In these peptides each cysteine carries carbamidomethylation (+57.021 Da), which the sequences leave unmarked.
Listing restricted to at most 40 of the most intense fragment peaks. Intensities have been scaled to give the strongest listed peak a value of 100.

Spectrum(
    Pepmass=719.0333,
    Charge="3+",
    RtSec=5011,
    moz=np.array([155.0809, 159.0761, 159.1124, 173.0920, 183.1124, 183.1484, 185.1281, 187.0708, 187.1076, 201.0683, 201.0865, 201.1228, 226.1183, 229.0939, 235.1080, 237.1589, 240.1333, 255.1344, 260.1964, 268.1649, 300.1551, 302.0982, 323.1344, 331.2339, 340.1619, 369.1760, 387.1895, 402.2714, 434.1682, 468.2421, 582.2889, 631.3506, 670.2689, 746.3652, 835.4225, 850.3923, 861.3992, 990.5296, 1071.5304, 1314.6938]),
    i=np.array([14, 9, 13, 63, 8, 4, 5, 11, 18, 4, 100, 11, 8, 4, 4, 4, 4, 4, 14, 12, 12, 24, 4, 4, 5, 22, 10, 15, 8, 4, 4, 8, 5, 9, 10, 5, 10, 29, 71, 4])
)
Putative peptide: AEVSVLENNKPLDDNDAALK, probability 99%
Calculated mass: 2154.0804 Da | Intensity explained: 71% | Cleavages seen: 10 of 19 | Observed mass: 2154.078 Da
Interpreted peaks: 159.0761 int DA-CO; 159.1124 int VS-CO; 173.0920 a2; 185.1281 int AL; 187.0708 int DA; 187.1076 int VS; 201.0865 b2; 229.0939 int NN; 260.1964 y2; 300.1551 b3; 331.2339 y3; 369.1760 b4-H2O; 387.1895 b4; 402.2714 y4; 468.2421 b5-H2O; 670.2689 int PLDDND; 746.3652 y7; 835.4225 y15++; 861.3992 y8; 1071.5304 y10

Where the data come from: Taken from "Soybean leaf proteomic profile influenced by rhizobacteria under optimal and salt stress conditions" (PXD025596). The sample was prepared from Glycine max. Soybean seeds were inoculated with the rhizobacteria Rhizobium sp. SL42, Hydrogenophaga sp. SL48, or both, with or without Bradyrhizobium japonicum, and grown under optimal or 150 mM NaCl conditions. Leaf proteomes were compared between inoculated and control plants to study growth promotion and salt stress responses. Proteins were subjected to digestion with trypsin. What were the spectra measured on? Q Exactive HF.